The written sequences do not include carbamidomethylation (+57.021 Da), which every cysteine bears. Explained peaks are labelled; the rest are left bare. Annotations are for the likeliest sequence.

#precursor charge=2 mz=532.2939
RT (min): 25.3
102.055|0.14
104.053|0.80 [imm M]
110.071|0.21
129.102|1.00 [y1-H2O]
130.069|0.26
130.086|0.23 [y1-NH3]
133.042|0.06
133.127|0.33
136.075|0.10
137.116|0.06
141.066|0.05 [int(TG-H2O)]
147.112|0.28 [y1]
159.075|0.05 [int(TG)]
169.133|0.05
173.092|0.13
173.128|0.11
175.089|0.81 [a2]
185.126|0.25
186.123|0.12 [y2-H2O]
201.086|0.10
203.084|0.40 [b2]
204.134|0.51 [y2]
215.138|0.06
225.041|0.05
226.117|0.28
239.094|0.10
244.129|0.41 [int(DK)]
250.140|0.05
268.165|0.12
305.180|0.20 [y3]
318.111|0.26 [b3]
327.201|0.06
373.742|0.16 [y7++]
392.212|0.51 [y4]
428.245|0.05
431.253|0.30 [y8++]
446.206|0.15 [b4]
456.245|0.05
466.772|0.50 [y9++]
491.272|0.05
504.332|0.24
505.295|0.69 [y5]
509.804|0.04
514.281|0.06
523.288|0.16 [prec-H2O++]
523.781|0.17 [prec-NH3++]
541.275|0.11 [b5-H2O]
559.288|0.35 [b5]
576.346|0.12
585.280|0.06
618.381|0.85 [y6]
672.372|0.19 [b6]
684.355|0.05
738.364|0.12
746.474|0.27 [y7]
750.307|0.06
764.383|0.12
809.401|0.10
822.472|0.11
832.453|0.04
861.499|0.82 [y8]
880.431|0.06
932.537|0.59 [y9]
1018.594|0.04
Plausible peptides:
  MADKILSTGK (99%)
Protein: Gamma-tubulin complex component 2 (TUBGCP2, Q9BSJ2); Residues: 446-455; Observed mass: 1062.573 Da

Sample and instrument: Organism: Homo sapiens. Experimental condition: extract: whole proteome; method: triplex SILAC (light/medium/heavy), basic reversed-phase fractionation, Q Exactive; silac mix: light lenalidomide 1 uM, medium lenalidomide 10 uM, heavy DMSO; fraction: 06. Digestion was done with trypsin. Fragment ions were generated by HCD.